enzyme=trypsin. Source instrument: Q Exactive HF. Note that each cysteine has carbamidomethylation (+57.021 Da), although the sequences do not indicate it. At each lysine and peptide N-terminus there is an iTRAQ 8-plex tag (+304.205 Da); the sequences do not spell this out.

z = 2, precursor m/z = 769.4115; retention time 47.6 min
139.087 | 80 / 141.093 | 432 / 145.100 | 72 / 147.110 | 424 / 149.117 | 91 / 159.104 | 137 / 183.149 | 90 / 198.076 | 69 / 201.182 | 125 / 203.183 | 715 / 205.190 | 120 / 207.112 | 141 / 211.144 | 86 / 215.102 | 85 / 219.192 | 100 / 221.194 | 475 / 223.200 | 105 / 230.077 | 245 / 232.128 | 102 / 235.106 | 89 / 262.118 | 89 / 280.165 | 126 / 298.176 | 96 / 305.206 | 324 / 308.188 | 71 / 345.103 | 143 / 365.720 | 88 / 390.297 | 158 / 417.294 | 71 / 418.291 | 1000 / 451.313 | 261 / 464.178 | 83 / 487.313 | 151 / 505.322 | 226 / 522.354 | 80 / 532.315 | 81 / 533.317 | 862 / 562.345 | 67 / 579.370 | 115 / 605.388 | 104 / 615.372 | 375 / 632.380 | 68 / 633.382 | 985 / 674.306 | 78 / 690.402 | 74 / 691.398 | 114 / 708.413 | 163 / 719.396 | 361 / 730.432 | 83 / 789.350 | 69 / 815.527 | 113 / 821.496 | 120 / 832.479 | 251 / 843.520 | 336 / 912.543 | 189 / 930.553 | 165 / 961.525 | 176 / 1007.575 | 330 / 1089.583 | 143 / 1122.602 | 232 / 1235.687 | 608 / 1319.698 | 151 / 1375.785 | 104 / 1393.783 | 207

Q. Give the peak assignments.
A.
232.128: y2
418.291: b1
505.322: b2
633.382: b3
730.432: b4
843.520: b5
930.553: b6
215.102: y2-NH3
487.313: b2-H2O
615.372: b3-H2O
912.543: b6-H2O
390.297: a1
605.388: a3
815.527: a5
280.165: internal-PLS-H2O
298.176: internal-PLS
674.306: internal-PLSFND

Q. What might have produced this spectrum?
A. LSQPLSFNDNV (very high, 99%)

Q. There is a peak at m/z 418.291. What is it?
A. The ion b1 gives the peak at m/z 418.291; it corresponds to the first residue (L), charge 1+.

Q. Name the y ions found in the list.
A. y2.